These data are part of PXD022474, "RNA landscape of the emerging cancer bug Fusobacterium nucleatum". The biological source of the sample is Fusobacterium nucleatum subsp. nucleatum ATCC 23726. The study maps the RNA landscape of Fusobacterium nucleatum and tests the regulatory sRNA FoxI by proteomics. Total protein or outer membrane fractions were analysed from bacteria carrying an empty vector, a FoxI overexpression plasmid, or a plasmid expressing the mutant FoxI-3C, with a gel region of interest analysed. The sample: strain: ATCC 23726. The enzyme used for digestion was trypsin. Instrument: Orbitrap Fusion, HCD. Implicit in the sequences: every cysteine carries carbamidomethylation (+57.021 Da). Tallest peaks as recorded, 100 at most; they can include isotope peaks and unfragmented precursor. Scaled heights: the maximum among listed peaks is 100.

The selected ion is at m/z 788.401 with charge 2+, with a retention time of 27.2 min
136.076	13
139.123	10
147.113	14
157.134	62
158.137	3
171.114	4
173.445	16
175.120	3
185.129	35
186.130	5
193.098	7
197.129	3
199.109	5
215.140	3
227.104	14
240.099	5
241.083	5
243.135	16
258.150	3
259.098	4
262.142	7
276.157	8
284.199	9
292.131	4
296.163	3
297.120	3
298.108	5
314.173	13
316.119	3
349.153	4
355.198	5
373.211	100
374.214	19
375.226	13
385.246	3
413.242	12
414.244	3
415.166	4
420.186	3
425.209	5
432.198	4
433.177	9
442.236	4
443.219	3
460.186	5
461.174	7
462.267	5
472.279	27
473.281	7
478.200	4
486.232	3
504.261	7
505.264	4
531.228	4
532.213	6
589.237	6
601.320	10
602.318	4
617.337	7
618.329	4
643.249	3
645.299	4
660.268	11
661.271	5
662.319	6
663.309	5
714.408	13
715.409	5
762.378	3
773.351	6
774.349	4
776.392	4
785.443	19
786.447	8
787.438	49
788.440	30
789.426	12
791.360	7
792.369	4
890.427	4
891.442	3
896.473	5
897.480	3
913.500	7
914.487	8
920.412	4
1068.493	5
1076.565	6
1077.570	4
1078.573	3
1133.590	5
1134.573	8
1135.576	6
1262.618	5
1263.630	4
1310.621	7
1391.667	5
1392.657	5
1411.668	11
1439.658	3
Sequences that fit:
1. AIEQ(deam)GYQALEVPEK	highly likely
Modified residues: deamidation on Q4 | Chemical formula: C70H110N16O25 | Matched intensity: 59% | Cleavages seen: 12 of 13 | From protein: Acyl-CoA dehydrogenase, C-terminal domain protein (acdA, D5REL3) | Taxon: Fusobacterium nucleatum | Residues the ladder does not order: A1-I2
Peak annotations: y(3) (373.211) | a(2) (157.134) | b(2) (185.129) | y(4) (472.279) | y(3) isotope (374.214) | y(7) (785.443) | int. IE (243.135) | y(1) (147.113) | int. PE (227.104) | b(3) (314.173) | imm(Y) (136.076) | y(6) (714.408) | int. ALEV (413.242) | b(13)-H2O (1411.668) | y(5) (601.320) | y(7) isotope (786.447) | y(2) (276.157) | b(7) (791.360) | y(8) (913.500) | y(4) isotope (473.281) | b(7)-H2O (773.351) | y(9) (1076.565) | y(12) (1391.667) | b(6) (663.309) | y(8)-NH3 (896.473) | y(3)-H2O (355.198) | y(10) (1133.590) | int. PE-CO (199.109) | y(11) (1262.618) | b(4)-H2O (425.209) | y(6) isotope (715.409) | int. YQ (292.131) | b(6)-H2O (645.299) | b(7)-H2O isotope (774.349) | int. GYQ (349.153) | y(9) isotope (1077.570) | b(7) isotope (792.369) | y(11) isotope (1263.630) | y(5) isotope (602.318) | int. IE-CO (215.140) | y(2)-H2O (258.150) | a(2) isotope (158.137) | y(8)-NH3 isotope (897.480) | b(3)-H2O (296.163) | b(4) (443.219) | y(9) 2nd isotope (1078.573) | int. VP (197.129) | int. ALEV isotope (414.244)